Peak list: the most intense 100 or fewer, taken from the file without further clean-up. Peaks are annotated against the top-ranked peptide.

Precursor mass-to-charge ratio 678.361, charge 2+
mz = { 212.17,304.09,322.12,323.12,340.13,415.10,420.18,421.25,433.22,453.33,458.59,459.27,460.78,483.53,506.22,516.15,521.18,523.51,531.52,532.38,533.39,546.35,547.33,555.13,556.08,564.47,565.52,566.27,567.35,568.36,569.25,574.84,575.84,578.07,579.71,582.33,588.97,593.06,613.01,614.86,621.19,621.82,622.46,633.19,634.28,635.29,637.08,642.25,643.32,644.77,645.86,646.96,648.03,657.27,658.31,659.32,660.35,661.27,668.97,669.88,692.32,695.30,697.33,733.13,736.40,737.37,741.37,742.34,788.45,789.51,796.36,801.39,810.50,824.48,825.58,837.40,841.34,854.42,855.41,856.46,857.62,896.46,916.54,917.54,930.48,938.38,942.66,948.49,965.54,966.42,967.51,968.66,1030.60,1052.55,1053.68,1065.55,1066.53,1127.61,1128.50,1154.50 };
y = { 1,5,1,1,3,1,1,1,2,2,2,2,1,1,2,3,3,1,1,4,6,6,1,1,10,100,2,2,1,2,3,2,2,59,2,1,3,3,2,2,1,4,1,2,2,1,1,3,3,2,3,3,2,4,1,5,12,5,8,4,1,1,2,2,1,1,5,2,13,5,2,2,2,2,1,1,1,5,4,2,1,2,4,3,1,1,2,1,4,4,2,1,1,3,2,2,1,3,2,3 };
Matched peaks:
mz,ion
304.09,y_2+
546.35,y_4+
788.45,y_6+
916.54,y_7+
1127.61,y_9+
564.47,y_9++
621.82,y_10++
1052.55,b_9+
657.27,y_5-H2O+
668.97,precursor-H2O++
547.33,y_4+ isotope
789.51,y_6+ isotope
917.54,y_7+ isotope
1053.68,b_9+ isotope
1128.50,y_9+ isotope
Best match: IDPNKLELEER
Match probability: 99%
Modified residues: none
Formula: C58H98N16O21
Intensity explained: 39%
Protein match: Small ribosomal subunit protein uS5 (rpsE, A0A7W0C113)

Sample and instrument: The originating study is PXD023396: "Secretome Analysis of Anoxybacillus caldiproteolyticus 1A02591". organism=Thermaerobacillus caldiproteolyticus. Sample details: strain: 1A02591; material: culture supernatant (secretome); medium: casein medium (0.3% casein, 0.2% yeast extract, artificial seawater, pH 7.5); time: 12 h growth at 55°C; extract: TCA/acetone precipitated proteins, trypsin digest; genome: JAEILW000000000. The protease used was trypsin. Mass spectrometer: LTQ Orbitrap Elite. Fragmentation method: CID. Fragment m/z values are accurate only to about 0.5.